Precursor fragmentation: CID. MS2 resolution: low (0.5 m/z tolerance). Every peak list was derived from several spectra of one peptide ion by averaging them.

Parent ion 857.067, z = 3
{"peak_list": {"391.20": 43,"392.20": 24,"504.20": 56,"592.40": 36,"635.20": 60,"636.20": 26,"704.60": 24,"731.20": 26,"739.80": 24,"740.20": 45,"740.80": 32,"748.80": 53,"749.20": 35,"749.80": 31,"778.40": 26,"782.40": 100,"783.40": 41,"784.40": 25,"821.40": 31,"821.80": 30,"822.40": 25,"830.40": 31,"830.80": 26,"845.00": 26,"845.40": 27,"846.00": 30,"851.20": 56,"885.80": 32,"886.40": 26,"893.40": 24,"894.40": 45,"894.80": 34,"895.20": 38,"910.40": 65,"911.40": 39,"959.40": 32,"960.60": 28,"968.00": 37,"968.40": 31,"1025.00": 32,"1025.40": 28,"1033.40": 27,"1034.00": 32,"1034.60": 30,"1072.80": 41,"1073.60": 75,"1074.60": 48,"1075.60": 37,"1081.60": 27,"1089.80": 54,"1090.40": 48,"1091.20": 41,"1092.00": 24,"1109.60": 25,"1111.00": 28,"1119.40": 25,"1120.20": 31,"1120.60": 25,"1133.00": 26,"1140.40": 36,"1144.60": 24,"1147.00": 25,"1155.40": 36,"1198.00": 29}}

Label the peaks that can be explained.
391.20 -> y(3) +TDR; 504.20 -> y(4) +L; 635.20 -> y(5) +M; 782.40 -> y(6) +F; 910.40 -> y(7) +Q; 1073.60 -> y(8) +Y; 1144.60 -> y(9) +A; 731.20 -> y(12) 2+ +SDN; 1119.40 -> y(19) 2+; 1155.40 -> y(20) 2+ +A; 1109.60 -> b(10); 748.80 -> b(14) 2+; 830.40 -> b(15) 2+ +Y; 894.40 -> b(16) 2+ +Q; 968.00 -> b(17) 2+ +F; 1033.40 -> b(18) 2+ +M; 1090.40 -> b(19) 2+ +L; 1140.40 -> b(20) 2+ +T; 1198.00 -> b(21) 2+ +D; 893.40 -> y(7)-NH3; 739.80 -> b(14)-H2O 2+; 851.20 -> precursor-H2O 3+; 636.20 -> y(5) M+1; 783.40 -> y(6) M+1; 911.40 -> y(7) M+1; 1074.60 -> y(8) M+1

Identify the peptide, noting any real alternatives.
MEAPPHIFSVSDNAYQFMLTDR, probability 99%

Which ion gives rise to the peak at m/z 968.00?
The ion b(17) 2+ gives the peak at m/z 968.00; it corresponds to the first 17 residues (MEAPPHIFSVSDNAYQF), charge 2+.